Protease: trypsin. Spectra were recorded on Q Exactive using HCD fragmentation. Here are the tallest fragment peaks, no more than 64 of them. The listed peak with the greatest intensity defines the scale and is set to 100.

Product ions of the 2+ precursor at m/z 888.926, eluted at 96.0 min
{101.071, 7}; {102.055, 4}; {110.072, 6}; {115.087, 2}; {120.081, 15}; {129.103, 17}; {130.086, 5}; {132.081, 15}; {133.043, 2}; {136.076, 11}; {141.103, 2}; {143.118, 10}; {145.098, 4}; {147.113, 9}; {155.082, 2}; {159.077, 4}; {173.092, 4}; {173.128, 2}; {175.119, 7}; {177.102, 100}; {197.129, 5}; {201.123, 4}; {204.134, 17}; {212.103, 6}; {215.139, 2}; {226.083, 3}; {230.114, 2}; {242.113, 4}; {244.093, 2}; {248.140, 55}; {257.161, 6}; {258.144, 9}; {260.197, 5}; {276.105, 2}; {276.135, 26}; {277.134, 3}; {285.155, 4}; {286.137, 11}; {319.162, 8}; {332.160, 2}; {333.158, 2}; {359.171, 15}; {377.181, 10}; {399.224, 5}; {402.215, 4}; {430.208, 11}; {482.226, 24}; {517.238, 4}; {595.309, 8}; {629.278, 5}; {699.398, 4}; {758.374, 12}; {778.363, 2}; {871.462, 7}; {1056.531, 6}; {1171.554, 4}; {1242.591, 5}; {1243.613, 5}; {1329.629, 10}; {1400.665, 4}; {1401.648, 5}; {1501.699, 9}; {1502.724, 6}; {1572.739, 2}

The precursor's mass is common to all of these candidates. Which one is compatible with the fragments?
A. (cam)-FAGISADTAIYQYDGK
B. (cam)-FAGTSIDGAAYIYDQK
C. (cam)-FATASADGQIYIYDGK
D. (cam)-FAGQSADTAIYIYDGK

C

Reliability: 85%
Fragment assignments: Q immonium (101.071), F immonium (120.081), y1-H2O (129.103), y1-NH3 (130.086), Y immonium (136.076), internal AT-CO (145.098), y1 (147.113), internal AT-H2O (155.082), internal AS (159.077), internal AT (173.092), a1 (177.102), y2 (204.134), internal ASA-H2O (212.103), internal ASA (230.114), internal ADG (244.093), a2 (248.140), b2 (276.135), y3 (319.162), b3-H2O (359.171), b3 (377.181), b4-H2O (430.208), y4 (482.226), b5-H2O (517.238), y5 (595.309), y6 (758.374), y15-NH3^2 (778.363), y7 (871.462), y9 (1056.531), y10 (1171.554), y11 (1242.591), y12 (1329.629), y13 (1400.665), y14 (1501.699), y15 (1572.739)